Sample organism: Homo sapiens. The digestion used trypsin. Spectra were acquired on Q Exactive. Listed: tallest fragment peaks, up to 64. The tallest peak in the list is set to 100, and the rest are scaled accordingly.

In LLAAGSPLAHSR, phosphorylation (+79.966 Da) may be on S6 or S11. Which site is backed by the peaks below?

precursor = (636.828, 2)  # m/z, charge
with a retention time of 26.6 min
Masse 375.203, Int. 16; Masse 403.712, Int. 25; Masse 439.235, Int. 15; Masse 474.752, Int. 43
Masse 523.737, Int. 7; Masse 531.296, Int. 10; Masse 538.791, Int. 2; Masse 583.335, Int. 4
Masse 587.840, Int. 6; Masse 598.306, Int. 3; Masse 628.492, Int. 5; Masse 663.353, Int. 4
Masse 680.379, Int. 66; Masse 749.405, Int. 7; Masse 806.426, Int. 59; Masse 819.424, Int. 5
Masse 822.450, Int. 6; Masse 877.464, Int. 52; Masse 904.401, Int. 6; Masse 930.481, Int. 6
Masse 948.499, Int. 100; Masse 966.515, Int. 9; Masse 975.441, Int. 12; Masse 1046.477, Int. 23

For y5 at 583.335 and y6 at 680.379, S6 gives a match and placement on S11 gives none. site: S6 | peptide: LLAAGS[Phospho]PLAHSR.

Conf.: 99%
Identified fragments: 375.20: y7-H3PO4²⁺ | 403.71: y8-H3PO4²⁺ | 439.24: y9-H3PO4²⁺ | 474.75: y10-H3PO4²⁺ | 523.74: y10²⁺ | 531.30: y11-H3PO4²⁺ | 583.34: y5 | 587.84: prec-H3PO4²⁺ | 663.35: y6-NH3 | 680.38: y6 | 749.41: y7-H3PO4 | 806.43: y8-H3PO4 | 877.46: y9-H3PO4 | 904.40: y8 | 948.50: y10-H3PO4 | 975.44: y9 | 1046.48: y10